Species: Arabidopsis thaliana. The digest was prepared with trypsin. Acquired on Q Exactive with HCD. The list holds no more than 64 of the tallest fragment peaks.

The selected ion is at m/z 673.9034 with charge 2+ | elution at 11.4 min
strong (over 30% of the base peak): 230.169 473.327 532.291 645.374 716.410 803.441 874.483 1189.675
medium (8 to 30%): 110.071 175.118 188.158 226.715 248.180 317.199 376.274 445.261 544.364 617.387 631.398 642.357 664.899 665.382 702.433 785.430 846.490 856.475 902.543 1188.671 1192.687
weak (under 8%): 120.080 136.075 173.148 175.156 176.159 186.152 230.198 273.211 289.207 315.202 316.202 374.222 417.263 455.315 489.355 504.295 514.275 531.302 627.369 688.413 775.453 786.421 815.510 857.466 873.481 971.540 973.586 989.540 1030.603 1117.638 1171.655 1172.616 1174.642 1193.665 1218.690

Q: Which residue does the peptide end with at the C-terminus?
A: K (lysine).

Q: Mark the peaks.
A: 376.274 y1, 473.327 y2, 544.364 y3, 631.398 y4, 702.433 y5, 815.510 y6, 902.543 y7, 973.586 y8, 1030.603 y9, 317.199 b1, 374.222 b2, 445.261 b3, 532.291 b4, 645.374 b5, 716.410 b6, 803.441 b7, 874.483 b8, 971.540 b9, 455.315 y2-H2O, 514.275 b4-H2O, 627.369 b5-H2O, 785.430 b7-H2O, 856.475 b8-H2O, 289.207 a1, 417.263 a3, 504.295 a4, 617.387 a5, 688.413 a6, 775.453 a7, 846.490 a8, 664.899 prec-H2O(2+), 665.382 prec-NH3(2+), 230.169 tag ion, 786.421 b7-H2O isotope, 857.466 b8-H2O isotope

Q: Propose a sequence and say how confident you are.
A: (tmt)-SGASLASAPK(tmt)
Probability: 0.99

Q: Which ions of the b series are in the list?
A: b1, b2, b3, b4, b5, b6, b7, b8 and b9.